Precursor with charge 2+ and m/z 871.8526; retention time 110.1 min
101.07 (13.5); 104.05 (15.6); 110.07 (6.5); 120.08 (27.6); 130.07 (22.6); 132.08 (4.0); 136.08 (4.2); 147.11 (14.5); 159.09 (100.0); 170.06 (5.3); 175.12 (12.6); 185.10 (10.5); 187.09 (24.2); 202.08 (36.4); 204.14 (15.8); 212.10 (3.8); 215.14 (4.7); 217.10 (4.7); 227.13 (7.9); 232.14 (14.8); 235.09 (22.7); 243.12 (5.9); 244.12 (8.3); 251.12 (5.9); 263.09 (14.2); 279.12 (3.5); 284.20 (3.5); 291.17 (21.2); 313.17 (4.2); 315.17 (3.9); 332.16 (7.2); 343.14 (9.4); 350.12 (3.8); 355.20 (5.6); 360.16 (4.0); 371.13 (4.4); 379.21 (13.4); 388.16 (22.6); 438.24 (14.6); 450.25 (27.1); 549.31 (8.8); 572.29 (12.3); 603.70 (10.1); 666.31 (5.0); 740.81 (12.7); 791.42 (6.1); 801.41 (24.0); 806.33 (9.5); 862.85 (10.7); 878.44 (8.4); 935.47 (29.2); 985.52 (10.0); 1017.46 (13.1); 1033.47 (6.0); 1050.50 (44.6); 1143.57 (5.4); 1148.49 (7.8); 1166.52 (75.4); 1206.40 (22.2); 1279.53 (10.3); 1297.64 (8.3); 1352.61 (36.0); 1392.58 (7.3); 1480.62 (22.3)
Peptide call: MMSNLC(+45.99)SQQDVFSGK + a sodium ion in place of a proton (+21.982 Da) (site open)
P(correct): 0.90
Protein: Albumin (ALB, P19121) | Organism: Gallus gallus
Fragment matches: 101.07 [imm Q], 104.05 [imm M], 120.08 [imm F], 147.11 [y1], 204.14 [y2], 235.09 [a2], 263.09 [b2], 291.17 [y3], 315.17 [int(SNL)], 350.12 [b3], 438.24 [y4], 740.81 [y13(2+)], 806.33 [y14(2+)], 862.85 [precursor-H2O(2+)], 1017.46 [y9], 1206.40 [b10], 1279.53 [y11], 1480.62 [y13]

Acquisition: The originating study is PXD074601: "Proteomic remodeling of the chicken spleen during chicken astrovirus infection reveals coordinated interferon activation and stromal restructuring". The biological source of the sample is Gallus gallus. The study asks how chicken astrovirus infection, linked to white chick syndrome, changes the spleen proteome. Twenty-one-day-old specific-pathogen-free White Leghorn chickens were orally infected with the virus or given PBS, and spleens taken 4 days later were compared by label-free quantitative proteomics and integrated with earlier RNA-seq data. Recorded for this sample: strain: specific-pathogen-free White Leghorn; material: spleen; time: 4 days post-infection. Digestion was done with trypsin. Spectra from Q Exactive.